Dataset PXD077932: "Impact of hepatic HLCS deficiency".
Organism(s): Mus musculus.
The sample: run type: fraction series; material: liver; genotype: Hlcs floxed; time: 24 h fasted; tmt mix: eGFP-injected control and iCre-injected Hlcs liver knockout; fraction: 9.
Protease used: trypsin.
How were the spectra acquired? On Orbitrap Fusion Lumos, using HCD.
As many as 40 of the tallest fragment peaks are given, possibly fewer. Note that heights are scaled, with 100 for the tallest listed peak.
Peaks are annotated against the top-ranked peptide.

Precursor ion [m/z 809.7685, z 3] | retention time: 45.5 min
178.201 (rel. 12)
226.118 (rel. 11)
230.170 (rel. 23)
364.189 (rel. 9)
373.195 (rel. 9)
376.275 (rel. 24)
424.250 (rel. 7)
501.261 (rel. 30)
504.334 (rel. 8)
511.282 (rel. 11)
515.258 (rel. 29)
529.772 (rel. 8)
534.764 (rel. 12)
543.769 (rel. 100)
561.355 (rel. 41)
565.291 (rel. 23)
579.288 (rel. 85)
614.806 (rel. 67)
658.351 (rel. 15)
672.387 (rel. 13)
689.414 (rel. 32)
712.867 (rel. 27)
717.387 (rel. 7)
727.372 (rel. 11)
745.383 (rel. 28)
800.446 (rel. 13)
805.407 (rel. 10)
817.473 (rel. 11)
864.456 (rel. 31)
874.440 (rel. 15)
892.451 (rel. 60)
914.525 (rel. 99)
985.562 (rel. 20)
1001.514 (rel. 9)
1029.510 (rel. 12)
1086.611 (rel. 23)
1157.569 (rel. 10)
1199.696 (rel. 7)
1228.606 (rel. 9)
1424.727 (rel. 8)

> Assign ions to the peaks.
int. PQ = 226.118, intact tag = 230.170, b5-H2O++ = 364.189, b5++ = 373.195, y1 = 376.275, b2 = 424.250, y2 = 504.334, b3 = 511.282, b7++ = 515.258, b8-H2O++ = 534.764, b8++ = 543.769, y3 = 561.355, b9++ = 579.288, b10++ = 614.806, b4 = 658.351, y4-NH3 = 672.387, y4 = 689.414, b12-H2O++ = 712.867, a5 = 717.387, b5-H2O = 727.372, b5 = 745.383, y5-NH3 = 800.446, y5 = 817.473, a6 = 864.456, b6-H2O = 874.440, b6 = 892.451, y6 = 914.525, y7 = 985.562, a7 = 1001.514, b7 = 1029.510, y8 = 1086.611, b9 = 1157.569, y9 = 1199.696, b10 = 1228.606, b12-H2O = 1424.727

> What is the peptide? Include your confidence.
#1 (+229.16)-GHSFSFHGAALTAPQQGQK(+229.16) - 99%

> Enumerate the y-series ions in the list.
y1, y2, y3, y4, y5, y6, y7, y8 and y9.

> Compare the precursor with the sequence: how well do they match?
Theory gives m/z 809.7693; the error is then -1.0 ppm.

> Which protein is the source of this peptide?
GDH/6PGL endoplasmic bifunctional protein (H6pd, Q8CFX1), residues 54 to 72.

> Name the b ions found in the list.
b2, b3, b4, b5, b6, b7, b8, b9 and b10.